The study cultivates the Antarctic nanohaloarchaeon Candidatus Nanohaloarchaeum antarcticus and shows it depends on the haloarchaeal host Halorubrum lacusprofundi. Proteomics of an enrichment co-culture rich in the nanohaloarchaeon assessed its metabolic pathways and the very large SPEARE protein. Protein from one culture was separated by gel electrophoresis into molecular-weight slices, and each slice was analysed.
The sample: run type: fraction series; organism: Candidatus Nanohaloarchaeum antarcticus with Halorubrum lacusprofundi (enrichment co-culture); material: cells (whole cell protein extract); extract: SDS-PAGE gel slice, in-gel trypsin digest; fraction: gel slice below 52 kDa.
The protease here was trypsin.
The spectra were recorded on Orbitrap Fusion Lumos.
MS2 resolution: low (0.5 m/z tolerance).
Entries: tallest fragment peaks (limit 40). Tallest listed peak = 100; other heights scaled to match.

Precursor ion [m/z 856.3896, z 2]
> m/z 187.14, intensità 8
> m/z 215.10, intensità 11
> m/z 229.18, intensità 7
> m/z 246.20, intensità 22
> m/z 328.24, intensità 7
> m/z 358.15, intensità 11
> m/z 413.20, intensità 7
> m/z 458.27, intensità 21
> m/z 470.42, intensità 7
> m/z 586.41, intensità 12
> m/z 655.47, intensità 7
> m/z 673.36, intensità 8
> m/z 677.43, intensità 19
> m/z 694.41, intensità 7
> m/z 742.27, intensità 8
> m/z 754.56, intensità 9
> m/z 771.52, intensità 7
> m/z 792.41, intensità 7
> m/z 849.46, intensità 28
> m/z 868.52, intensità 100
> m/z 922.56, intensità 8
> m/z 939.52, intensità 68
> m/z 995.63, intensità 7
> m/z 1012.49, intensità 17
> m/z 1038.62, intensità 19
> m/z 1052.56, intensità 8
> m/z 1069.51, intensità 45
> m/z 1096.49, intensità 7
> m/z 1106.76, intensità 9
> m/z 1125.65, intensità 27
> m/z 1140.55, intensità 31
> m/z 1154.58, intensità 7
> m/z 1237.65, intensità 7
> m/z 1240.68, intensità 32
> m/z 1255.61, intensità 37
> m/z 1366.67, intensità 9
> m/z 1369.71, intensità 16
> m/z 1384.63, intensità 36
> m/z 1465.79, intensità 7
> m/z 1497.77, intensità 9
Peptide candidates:
1. DVIEDAGYGDAFFHR, 99%
Modified residues: none; Monoisotopic mass: 1710.7638 Da; Mass error: +0.5 ppm; Matched intensity: 40%; Cleavages seen: 9 of 14; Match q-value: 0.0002; Order not fixed by the main ion series: D1-V2, A11-R15
Peak assignments:
  677.43 y5
  792.41 y6 +D
  849.46 y7 +G
  1012.49 y8 +Y
  1069.51 y9 +G
  1140.55 y10 +A
  1255.61 y11 +D
  1384.63 y12 +E
  1497.77 y13 +I
  215.10 b2 +DV
  328.24 b3 +I
  995.63 y8-NH3
  1052.56 y9-NH3
  1237.65 y11-H2O
  1366.67 y12-H2O
  187.14 a2